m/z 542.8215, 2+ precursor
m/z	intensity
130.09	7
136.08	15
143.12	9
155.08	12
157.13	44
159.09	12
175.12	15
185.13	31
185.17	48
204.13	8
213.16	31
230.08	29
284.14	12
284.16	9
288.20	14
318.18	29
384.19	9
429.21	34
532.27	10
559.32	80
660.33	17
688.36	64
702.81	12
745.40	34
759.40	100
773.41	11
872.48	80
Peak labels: internal-IA-CO = 157.13, y_1 = 175.12, internal-IA = 185.13, a_2 = 185.17, b_2 = 213.16, y_4 = 559.32, y_5 = 688.36, y_6 = 759.40, y_7 = 872.48
Candidate sequences:
* VLIAEEVK[Formyl]R | highly likely
Modifications: formylation on K8 | Molecular formula: C48H85N13O15 | Share of listed intensity explained: 64% | Cleavages seen: 5 of 8 | Source protein: Titin (Ttn, A2ASS6) | Location: 34791-34799 | Organism: Mus musculus

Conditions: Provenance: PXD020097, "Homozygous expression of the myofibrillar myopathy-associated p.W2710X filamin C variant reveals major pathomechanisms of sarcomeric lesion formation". Sampled organism(s): Mus musculus. Laser microdissection of type I and II soleus fiber sarcoplasm; formic acid lysis, reduction/alkylation, tryptic digestion; ~200 ng peptides on UltiMate 3000 nano LC coupled to Q Exactive, label-free DDA; Mascot search, spectral counting. Sample details: material: soleus muscle fiber sarcoplasm, laser-microdissected; extract: tryptic digest. Cleaved with trypsin. What were the spectra measured on? Q Exactive.